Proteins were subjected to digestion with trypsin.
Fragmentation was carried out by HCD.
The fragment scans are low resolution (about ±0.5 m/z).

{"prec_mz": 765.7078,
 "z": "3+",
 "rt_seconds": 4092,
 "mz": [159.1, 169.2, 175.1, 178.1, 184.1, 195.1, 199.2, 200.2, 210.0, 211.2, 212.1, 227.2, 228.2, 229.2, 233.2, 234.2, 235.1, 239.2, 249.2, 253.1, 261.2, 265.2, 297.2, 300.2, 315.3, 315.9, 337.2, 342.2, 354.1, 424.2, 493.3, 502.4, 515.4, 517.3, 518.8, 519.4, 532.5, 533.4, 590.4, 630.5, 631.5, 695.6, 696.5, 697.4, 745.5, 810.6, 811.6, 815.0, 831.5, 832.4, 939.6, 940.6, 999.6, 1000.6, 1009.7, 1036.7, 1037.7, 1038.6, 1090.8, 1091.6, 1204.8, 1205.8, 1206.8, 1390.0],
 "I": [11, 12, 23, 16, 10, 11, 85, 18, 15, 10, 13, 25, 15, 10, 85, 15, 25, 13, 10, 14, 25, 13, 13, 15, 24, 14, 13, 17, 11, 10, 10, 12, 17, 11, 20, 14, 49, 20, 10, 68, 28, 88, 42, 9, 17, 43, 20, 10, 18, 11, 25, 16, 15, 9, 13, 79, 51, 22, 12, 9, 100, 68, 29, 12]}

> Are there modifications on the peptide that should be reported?
None to report.

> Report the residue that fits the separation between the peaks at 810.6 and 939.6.
A gap of 129.0 fits glutamate (E), residue mass 129.0.

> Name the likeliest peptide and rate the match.
FLYEDHTGKPAPEDYPLFR
Confidence in the match: very strong, 99%

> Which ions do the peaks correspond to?
1204.8 (y10) | 695.6 (y5) | 233.2 (a2) | 1036.7 (y8) | 630.5 (b11²⁺) | 1205.8 (y10 iso1) | 1037.7 (y8 iso1) | 532.5 (y4) | 810.6 (y6) | 696.5 (y5 iso1) | 261.2 (b2) | 939.6 (y7) | 175.1 (y1) | 811.6 (y6 iso1) | 533.4 (y4 iso1) | 940.6 (y7 iso1) | 1390.0 (y12) | 424.2 (b3)

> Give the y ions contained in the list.
y1, y4, y5, y6, y7, y8, y10 and y12.